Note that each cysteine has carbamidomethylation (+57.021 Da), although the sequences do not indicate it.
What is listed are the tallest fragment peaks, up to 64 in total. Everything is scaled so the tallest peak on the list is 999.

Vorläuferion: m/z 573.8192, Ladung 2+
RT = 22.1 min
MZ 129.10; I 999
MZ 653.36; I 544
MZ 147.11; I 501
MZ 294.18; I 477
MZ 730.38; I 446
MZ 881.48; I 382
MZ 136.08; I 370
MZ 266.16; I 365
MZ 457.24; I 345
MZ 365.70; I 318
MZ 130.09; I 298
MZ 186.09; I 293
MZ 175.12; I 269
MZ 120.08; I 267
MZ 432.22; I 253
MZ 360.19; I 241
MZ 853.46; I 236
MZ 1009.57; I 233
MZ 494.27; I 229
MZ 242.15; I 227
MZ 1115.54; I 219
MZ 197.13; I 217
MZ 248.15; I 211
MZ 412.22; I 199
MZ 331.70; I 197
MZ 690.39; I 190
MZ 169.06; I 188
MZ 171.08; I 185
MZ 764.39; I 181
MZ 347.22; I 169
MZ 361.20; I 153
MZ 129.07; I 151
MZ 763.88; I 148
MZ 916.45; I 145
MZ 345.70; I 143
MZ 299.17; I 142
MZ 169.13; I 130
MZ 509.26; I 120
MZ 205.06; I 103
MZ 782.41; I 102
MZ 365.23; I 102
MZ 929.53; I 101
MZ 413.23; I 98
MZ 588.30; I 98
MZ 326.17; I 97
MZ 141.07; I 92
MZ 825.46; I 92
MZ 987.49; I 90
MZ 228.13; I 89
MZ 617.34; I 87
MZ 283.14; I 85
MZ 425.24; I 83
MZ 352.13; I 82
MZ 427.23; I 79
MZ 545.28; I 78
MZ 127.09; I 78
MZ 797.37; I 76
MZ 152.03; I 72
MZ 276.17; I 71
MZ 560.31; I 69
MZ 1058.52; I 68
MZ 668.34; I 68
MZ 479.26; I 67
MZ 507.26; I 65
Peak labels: 147.11: y1 +K, 294.18: y2 +F, 457.24: y3 +Y, 653.36: y5 +PV, 782.41: y6 +E, 881.48: y7 +V, 1009.57: y8 +K, 266.16: b2 +HK, 365.23: b3 +V, 494.27: b4 +E, 690.39: b6 +PV, 345.70: b6²⁺, 853.46: b7 +Y, 427.23: b7²⁺, 129.10: y1-H2O, 130.09: y1-NH3, 276.17: y2-H2O, 248.15: b2-H2O, 347.22: b3-H2O, 825.46: a7, 169.13: int PV-CO, 197.13: int PV, 326.17: int VEP, 360.19: int PVY, 425.24: int VEPV, 507.26: int PVYF, 120.08: imm. F, 136.08: imm. Y
Shortlist:
#1 HKVEPVYFK, very high
Modifications: none
Monoisotopic mass: 1145.6233 Da
Matched intensity: 58%
Bonds covered: 7 of 8
Protein match: Cytoglobin (CYGB, Q8WWM9)
Position in protein: 117-125
Precursor neutral mass: 1145.624 Da

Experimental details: Taxon: Homo sapiens. Recorded for this sample: clinical group: histologically normal; time: fetal; material: testis; extract: basic reversed-phase peptide fractionation; method: basic reversed-phase fractionation, LTQ Orbitrap Elite; fraction: 19. enzyme=trypsin. Note that fragmentation was by HCD.